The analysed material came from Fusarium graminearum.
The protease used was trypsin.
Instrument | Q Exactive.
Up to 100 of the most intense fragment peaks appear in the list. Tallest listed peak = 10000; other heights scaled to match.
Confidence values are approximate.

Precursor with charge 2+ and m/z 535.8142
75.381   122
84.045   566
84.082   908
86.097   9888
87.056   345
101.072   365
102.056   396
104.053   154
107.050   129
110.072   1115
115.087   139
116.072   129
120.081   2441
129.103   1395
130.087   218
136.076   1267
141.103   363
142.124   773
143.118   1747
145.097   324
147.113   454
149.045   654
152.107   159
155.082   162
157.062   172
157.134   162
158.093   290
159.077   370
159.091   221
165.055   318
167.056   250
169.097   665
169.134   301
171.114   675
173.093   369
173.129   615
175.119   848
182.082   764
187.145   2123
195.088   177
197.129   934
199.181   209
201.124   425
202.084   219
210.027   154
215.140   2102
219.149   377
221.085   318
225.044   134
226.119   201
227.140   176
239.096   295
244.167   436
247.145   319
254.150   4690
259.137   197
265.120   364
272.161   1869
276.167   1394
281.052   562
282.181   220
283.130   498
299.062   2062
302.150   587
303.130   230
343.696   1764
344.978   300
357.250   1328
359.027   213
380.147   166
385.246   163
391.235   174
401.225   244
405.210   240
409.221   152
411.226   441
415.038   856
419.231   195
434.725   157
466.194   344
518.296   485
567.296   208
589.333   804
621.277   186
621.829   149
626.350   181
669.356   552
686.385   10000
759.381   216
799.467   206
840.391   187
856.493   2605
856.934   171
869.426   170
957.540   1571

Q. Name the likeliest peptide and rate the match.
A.
* ITGLPALETR (confidence 0.99)

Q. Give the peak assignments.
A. y6 686.385; L/I immonium 86.097; b3-18 254.150; y8 856.493; a2 187.145; b2 215.140; b3 272.161; y6^2 343.696; internal GL-28 143.118; y9 957.540; y2 276.167; a4 357.250; b2-18 197.129; y1 175.119; y5 589.333; internal GL 171.114; internal PA 169.097; E-18 immonium 84.045; y6-17 669.356; y4 518.296; internal PALE 411.226; a3 244.167; E immonium 102.056; internal TG 159.077; internal PA-28 141.103; y1-17 158.093; y3 405.210; internal LPA 282.181; y7 799.467; y2-17 259.137; y7-18^2 391.235; b4 385.246

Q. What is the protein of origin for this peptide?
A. Mitochondrial fission process protein 1 (FUG_LOCUS337081, A0A2H3HP56, Gibberella zeae), residues 150 to 159.

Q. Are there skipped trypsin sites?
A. The peptide contains none.

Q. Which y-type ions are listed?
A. y1, y2, y3, y4, y5, y6, y7, y8 and y9.